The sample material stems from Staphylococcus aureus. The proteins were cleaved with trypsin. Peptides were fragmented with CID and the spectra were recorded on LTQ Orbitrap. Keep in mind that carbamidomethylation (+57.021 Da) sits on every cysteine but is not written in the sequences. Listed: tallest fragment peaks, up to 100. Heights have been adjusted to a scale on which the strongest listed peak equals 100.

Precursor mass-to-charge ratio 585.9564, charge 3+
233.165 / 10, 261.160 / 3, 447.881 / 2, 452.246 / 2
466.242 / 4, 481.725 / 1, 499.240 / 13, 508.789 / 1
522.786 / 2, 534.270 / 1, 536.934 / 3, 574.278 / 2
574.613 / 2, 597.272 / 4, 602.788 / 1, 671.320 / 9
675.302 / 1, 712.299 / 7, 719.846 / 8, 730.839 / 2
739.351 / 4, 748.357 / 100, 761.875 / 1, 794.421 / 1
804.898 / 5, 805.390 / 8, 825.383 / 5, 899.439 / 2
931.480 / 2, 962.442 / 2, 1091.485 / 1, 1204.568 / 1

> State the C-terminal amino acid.
Lysine (K).

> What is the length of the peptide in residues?
It has 15 residues.

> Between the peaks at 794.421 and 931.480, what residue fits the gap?
Spacing 137.059 -> histidine (H), residue mass 137.059.

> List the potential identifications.
FIGPHLEHLDMFGDK
ID confidence: near certain
Could also be: none

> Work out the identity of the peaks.
233.165 -> a2; 261.160 -> b2; 466.242 -> b8 2+; 481.725 -> y8 2+; 499.240 -> y13 3+; 522.786 -> b9 2+; 536.934 -> y14 3+; 597.272 -> y5; 602.788 -> y10 2+; 671.320 -> y11 2+; 712.299 -> y6; 719.846 -> y12 2+; 739.351 -> y13-H2O 2+; 748.357 -> y13 2+; 794.421 -> b7; 804.898 -> y14 2+; 825.383 -> y7; 931.480 -> b8; 962.442 -> y8; 1091.485 -> y9; 1204.568 -> y10